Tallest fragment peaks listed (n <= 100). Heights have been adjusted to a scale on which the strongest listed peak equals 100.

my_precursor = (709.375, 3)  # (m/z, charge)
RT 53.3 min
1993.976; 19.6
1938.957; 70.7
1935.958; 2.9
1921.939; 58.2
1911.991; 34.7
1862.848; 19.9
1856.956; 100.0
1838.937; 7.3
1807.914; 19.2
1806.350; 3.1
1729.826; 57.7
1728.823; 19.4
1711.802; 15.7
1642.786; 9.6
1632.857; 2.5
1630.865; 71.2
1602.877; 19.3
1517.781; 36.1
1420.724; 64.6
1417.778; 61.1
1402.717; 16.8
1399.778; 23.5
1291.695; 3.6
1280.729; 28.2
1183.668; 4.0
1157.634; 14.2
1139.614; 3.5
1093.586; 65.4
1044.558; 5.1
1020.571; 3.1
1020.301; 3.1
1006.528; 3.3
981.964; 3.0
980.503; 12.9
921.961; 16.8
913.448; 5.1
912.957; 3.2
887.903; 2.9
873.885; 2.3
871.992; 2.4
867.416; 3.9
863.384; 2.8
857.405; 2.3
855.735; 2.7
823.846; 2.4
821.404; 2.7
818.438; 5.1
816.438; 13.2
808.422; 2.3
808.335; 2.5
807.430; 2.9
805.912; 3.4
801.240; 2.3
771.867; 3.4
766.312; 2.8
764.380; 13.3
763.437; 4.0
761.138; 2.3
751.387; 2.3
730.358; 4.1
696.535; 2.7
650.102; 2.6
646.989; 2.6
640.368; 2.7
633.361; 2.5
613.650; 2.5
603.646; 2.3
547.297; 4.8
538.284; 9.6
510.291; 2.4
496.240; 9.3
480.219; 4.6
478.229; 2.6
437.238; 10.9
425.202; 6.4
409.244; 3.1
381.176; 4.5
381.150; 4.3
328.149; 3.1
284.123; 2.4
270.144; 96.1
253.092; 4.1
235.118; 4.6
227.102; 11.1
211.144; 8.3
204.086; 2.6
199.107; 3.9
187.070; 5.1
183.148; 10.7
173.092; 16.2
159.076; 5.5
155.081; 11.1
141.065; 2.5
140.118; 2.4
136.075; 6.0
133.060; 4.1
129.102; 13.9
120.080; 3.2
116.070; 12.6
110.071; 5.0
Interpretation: DHQVIHHILPTEPLPEPGP, 0.99
PTMs: none
Calculated mass: 2125.0956 Da
Backbone bonds with an ion: 14 of 18
Source protein: Methylosome protein WDR77 (WDR77, Q5E9I7)
Protein positions: 319-337
Precursor neutral mass: 2125.103 Da
Residues the ladder does not order: D1-H2, I5-H6, P10-T11, P15-E16
Fragment assignments:
ion	m/z
imm H	110.071
y1	116.070
y2-H2O	155.081
y2	173.092
int LP-CO	183.148
int PT	199.107
int LP	211.144
int EP	227.102
b2	253.092
y3	270.144
int EPG	284.123
int PTE	328.149
b3	381.150
y4-H2O	381.176
int PTEP	425.202
int EPLP	437.238
y5-H2O	478.229
b4	480.219
y5	496.240
int PTEPL	538.284
b9++	547.297
b6	730.358
b14-NH3++	807.430
b7	867.416
b8	980.503
b9	1093.586
b11	1291.695
b12-H2O	1402.717
b12	1420.724
b13	1517.781
a14	1602.877
b14	1630.865
b16-H2O	1838.937
b16	1856.956

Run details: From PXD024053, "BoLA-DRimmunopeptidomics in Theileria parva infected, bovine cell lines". The sample is from Bos taurus. Protease: none.